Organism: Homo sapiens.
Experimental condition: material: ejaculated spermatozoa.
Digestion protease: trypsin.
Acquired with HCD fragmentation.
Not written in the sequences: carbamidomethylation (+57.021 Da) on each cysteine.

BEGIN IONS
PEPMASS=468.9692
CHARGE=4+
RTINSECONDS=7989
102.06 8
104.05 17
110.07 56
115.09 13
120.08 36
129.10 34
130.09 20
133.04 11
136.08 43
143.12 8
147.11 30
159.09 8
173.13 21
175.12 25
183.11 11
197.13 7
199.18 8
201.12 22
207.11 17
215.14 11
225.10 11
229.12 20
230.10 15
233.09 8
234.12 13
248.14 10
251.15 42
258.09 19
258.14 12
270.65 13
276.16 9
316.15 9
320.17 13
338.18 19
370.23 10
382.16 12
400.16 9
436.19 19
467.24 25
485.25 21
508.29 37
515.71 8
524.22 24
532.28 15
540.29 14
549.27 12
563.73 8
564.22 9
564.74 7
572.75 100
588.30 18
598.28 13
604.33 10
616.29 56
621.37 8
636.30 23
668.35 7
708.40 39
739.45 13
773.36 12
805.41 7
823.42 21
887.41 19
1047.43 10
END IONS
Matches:
1) LHSFMLPCNHSLCEK (prob. 0.99)
PTMs: only the fixed ones
Formula: C80H125N23O23S3
Precursor error: -0.2 ppm
Share of listed intensity explained: 65%
Bonds covered: 13 of 14
Source protein: Tripartite motif-containing protein 42 (TRIM42, Q8IWZ5)
Residues: 154-168
Taxon: Homo sapiens
Precursor neutral mass: 1871.848 Da
Stretches of unproven order: L1-H2
What each peak is: 572.75 = y9^2+ | 616.29 = b5 | 110.07 = imm. H | 251.15 = b2 | 120.08 = imm. F | 129.10 = y1-H2O | 147.11 = y1 | 467.24 = b4-H2O | 524.22 = y8^2+ | 636.30 = y5 | 201.12 = internal-SL | 485.25 = b4 | 173.13 = internal-SL-CO | 130.09 = y1-NH3 | 338.18 = b3 | 436.19 = y3 | 887.41 = y7 | 258.09 = internal-PC | 588.30 = a5 | 104.05 = imm. M | 230.10 = internal-PC-CO | 320.17 = b3-H2O | 234.12 = b4-H2O^2+ | 598.28 = b5-H2O | 549.27 = y4 | 773.36 = y6 | 258.14 = y2-H2O | 183.11 = internal-SL-H2O | 225.10 = internal-HS | 133.04 = imm. C(cam) | 1047.43 = y8 | 276.16 = y2 | 102.06 = imm. E | 515.71 = y8-NH3^2+